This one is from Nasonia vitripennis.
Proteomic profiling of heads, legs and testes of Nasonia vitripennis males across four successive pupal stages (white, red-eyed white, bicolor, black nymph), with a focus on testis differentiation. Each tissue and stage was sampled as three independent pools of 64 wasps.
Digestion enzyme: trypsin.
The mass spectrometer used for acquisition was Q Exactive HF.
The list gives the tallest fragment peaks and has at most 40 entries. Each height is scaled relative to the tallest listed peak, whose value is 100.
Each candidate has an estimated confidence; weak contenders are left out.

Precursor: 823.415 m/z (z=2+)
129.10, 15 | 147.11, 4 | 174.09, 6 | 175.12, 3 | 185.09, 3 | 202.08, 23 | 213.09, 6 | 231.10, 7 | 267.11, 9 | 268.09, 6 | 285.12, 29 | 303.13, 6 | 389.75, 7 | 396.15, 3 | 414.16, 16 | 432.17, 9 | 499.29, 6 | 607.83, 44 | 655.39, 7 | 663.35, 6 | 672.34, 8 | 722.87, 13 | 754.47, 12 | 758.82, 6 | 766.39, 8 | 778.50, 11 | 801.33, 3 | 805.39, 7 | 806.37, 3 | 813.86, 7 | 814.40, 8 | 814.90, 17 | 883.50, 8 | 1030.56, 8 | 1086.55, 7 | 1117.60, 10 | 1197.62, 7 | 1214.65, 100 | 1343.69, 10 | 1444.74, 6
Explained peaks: 147.11 y1, 499.29 y5, 655.39 y6, 883.50 y8, 1030.56 y9, 1117.60 y10, 1214.65 y11, 607.83 y11++, 1343.69 y12, 672.34 y12++, 1444.74 y13, 722.87 y13++, 766.39 y14++, 202.08 b2, 303.13 b3, 432.17 b4, 129.10 y1-H2O, 1197.62 y11-NH3, 663.35 y12-H2O++, 285.12 b3-H2O, 414.16 b4-H2O, 174.09 a2, 814.40 prec-H2O++, 814.90 prec-NH3++, 185.09 PS internal, 213.09 TE-H2O internal, 231.10 TE internal
ID: NSTEPSFEVRPTGPK
Est. probability: 99%
Close rivals: none
Mods: none
Calculated monoisotopic mass: 1644.8107 Da
Matched intensity: 82%
Bond coverage: 10 of 14
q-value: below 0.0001
Source protein: RNA helicase (A0A7M7GA21)
Measured neutral mass: 1644.815 Da
Order not fixed by the main ion series: E8-V9, P11-P14